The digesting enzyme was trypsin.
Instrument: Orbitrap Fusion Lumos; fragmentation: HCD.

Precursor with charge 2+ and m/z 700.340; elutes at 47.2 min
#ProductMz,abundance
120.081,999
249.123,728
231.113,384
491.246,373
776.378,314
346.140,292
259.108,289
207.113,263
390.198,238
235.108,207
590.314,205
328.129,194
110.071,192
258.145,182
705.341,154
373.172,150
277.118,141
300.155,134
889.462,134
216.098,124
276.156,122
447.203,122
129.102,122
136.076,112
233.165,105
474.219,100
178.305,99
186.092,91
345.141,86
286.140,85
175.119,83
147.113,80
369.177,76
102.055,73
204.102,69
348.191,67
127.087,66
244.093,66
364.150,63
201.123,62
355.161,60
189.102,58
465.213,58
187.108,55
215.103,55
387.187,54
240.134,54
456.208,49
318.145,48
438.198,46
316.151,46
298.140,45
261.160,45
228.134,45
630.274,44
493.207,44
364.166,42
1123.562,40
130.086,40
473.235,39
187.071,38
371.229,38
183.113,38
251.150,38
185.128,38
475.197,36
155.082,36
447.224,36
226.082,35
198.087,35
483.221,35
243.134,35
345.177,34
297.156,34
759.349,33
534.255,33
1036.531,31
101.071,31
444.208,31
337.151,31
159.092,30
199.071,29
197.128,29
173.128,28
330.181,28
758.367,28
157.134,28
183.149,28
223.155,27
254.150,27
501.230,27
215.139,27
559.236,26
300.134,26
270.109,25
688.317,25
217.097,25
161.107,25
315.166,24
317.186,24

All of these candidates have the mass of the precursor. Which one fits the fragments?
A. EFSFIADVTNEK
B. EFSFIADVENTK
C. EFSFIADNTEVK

A
Matching b and y ions: 12 for A, 10 for B and 9 for C.

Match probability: 99%
Fragment matches: y1 at 147.113, y2 at 276.156, y3 at 390.198, y4 at 491.246, y5 at 590.314, y6 at 705.341, y7 at 776.378, y8 at 889.462, y9 at 1036.531, y10 at 1123.562, b2 at 277.118, b3 at 364.150, y1-H2O at 129.102, y1-NH3 at 130.086, y2-H2O at 258.145, y3-NH3 at 373.172, y4-H2O at 473.235, y4-NH3 at 474.219, y6-NH3 at 688.317, y7-H2O at 758.367, y7-NH3 at 759.349, b2-H2O at 259.108, b3-H2O at 346.140, b4-H2O at 493.207, a1 at 102.055, a2 at 249.123, internal IA-CO at 157.134, internal VT-CO at 173.128, internal VT-H2O at 183.113, internal IA at 185.128, internal AD at 187.071, internal DV-CO at 187.108, internal TN-H2O at 198.087, internal VT at 201.123, internal FS-CO at 207.113, internal DV at 215.103, internal TN at 216.098, internal FS-H2O at 217.097, internal NE-H2O at 226.082, internal FI-CO at 233.165, internal FS at 235.108, internal NE at 244.093, internal FI at 261.160, internal ADV at 286.140, internal VTN-H2O at 297.156, internal DVT-H2O at 298.140, internal IAD at 300.155, internal VTN at 315.166, internal DVT at 316.151, internal SFI-H2O at 330.181, internal TNE at 345.141, internal SFI at 348.191, internal ADVT at 387.187, internal VTNE at 444.208, internal FIAD at 447.224, imm F at 120.081